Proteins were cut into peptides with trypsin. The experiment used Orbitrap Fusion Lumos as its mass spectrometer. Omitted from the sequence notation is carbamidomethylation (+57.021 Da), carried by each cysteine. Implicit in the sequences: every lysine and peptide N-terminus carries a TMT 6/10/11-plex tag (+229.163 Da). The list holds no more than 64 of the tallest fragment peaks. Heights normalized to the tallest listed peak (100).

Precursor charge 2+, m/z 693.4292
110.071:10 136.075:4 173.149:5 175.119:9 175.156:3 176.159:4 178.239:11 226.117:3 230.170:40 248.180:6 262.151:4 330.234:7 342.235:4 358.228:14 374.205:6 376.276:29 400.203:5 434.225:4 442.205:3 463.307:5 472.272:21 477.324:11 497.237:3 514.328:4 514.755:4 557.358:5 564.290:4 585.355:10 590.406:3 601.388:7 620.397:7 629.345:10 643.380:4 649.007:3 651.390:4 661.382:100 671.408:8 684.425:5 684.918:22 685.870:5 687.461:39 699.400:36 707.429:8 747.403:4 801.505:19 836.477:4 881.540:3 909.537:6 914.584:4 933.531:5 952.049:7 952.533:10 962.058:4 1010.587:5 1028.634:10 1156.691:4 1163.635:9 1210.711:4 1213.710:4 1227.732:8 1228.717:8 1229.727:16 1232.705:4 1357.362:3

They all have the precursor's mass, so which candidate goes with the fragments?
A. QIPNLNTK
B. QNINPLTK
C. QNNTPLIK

Option B, QNINPLTK. The number of matched b and y ions is 6 for A, 13 for B and 6 for C.

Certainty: 99%
Annotated peaks: 230.170 cleaved tag | 330.234 a1 | 358.228 b1 | 376.276 y1 | 472.272 b2 | 477.324 y2 | 557.358 a3 | 585.355 b3 | 590.406 y3 | 671.408 a4 | 684.425 p-18^2 | 684.918 p-17^2 | 687.461 y4 | 699.400 b4 | 801.505 y5 | 881.540 a6 | 909.537 b6 | 914.584 y6 | 1010.587 b7 | 1028.634 y7